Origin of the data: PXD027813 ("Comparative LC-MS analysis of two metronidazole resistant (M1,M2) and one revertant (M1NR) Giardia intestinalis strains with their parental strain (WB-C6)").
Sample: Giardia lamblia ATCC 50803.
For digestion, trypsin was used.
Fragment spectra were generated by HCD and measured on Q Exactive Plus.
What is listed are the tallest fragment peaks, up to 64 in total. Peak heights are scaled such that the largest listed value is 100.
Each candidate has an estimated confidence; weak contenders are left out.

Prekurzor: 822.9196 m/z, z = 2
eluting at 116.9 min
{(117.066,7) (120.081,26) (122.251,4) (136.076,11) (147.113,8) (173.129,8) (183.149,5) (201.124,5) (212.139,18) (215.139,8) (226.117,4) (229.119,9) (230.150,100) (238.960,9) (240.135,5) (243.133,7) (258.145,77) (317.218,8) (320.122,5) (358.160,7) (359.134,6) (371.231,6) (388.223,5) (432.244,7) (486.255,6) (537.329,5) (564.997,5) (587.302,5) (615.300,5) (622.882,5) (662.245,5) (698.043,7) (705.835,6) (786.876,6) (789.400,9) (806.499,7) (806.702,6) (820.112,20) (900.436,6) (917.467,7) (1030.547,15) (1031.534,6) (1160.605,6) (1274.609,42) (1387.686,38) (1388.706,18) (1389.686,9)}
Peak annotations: y1 (147.113); y3 (317.218); y4 (432.244); y7 (789.400); y8 (917.467); y9 (1030.547); y11 (1274.609); y12 (1387.686); b2 (258.145); b3 (371.231); b4 (486.255); b5 (615.300); y8-NH3 (900.436); b2-H2O (240.135); a1 (117.066); a2 (230.150); a5 (587.302); internal ID-CO (201.124); internal EL-CO (215.139); internal ID (229.119); internal EL (243.133); internal IDE (358.160)
Best match: (+57.02)-SLIDELQDEIDGLK, 0.60 / another sequence or form, 0.40
Observed mass: 1643.825 Da